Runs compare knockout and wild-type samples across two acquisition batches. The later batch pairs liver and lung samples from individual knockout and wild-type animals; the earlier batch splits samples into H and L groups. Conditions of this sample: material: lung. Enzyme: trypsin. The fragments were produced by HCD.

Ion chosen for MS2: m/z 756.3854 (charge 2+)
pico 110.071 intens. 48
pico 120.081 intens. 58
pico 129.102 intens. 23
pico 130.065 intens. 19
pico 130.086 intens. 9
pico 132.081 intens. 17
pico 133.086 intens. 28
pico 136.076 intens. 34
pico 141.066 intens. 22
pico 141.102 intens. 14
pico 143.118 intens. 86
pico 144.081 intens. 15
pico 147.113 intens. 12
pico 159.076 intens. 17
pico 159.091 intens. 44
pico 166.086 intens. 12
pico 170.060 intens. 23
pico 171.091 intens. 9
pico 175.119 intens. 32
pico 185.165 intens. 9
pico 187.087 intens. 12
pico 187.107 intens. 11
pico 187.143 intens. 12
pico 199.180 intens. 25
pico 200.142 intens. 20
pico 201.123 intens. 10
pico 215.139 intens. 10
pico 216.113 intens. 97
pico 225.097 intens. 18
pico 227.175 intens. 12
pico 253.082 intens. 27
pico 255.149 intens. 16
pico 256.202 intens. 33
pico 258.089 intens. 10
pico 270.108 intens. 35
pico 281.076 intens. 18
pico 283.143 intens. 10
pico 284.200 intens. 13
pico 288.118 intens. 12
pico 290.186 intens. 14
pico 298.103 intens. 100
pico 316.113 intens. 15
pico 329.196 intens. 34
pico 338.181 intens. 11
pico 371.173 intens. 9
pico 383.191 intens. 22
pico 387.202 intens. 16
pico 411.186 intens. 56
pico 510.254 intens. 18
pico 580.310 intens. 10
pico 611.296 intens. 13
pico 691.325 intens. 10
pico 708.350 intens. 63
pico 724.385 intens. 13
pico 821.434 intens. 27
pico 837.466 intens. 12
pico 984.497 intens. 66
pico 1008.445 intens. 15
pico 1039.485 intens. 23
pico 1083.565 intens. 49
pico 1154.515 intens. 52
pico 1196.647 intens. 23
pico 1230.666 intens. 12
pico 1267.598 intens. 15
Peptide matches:
* EE[Carbamidomethyl]IVYLPC[Carbamidomethyl]IYR (40%)
* E[Carbamidomethyl]EIVYLPC[Carbamidomethyl]IYR (20%)
* [Carbamidomethyl]-EEIVYLPC[Carbamidomethyl]IYR (15%)
Measured neutral mass: 1510.756 Da
Assignments (first sequence): 136.076 -> Imm-Y | 175.119 -> y1 | 288.118 -> a2 | 298.103 -> b2-H2O | 316.113 -> b2 | 338.181 -> y2 | 371.173 -> LPC[Carbamidomethyl] internal | 411.186 -> b3-H2O | 510.254 -> b4-H2O | 611.296 -> y4 | 691.325 -> b5 | 708.350 -> y5 | 821.434 -> y6 | 984.497 -> y7 | 1083.565 -> y8 | 1196.647 -> y9